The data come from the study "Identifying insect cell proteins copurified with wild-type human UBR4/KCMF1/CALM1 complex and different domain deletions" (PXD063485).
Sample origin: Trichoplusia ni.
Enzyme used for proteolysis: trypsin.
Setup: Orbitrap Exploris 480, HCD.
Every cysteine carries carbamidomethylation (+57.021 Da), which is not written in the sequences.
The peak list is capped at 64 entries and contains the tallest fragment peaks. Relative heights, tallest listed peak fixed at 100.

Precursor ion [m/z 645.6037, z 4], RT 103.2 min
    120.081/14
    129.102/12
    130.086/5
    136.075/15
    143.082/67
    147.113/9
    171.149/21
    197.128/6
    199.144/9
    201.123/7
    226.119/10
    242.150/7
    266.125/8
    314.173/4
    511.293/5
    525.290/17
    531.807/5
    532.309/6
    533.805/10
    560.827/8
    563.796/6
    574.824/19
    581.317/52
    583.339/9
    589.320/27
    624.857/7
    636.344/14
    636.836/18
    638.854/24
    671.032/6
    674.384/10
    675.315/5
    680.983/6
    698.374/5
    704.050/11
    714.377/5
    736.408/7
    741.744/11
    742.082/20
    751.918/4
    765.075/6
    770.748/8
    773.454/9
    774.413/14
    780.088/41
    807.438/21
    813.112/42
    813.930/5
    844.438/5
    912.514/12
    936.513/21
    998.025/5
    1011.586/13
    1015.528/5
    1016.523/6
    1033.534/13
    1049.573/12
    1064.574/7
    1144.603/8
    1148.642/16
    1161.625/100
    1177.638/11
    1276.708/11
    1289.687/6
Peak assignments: [(147.113, "y1 +K"), (674.384, "y5"), (773.454, "y6 +V"), (936.513, "y7 +Y"), (1064.574, "y8 +Q"), (1161.625, "y9 +P"), (581.317, "y9++"), (1289.687, "y10 +Q"), (813.930, "y13++ +SLH"), (671.032, "y16+++ +LRD"), (704.050, "y17+++ +V"), (741.744, "y18+++ +I"), (780.088, "y19+++ +D"), (813.112, "y20+++ +V"), (143.082, "b1 +(+43.01)-V"), (242.150, "b2 +V"), (129.102, "y1-H2O"), (130.086, "y1-NH3"), (1144.603, "y9-NH3"), (636.344, "y10-H2O++"), (636.836, "y10-NH3++"), (201.123, "int(SL)"), (226.119, "int(QP)"), (266.125, "int(HQ)"), (136.075, "immonium Y"), (742.082, "y18+++ 13C")]
What it could be:
#1 (+43.01)-VVDIVLRDSLHQPQYVERLEK [35%]
Neutral mass: 2578.386 Da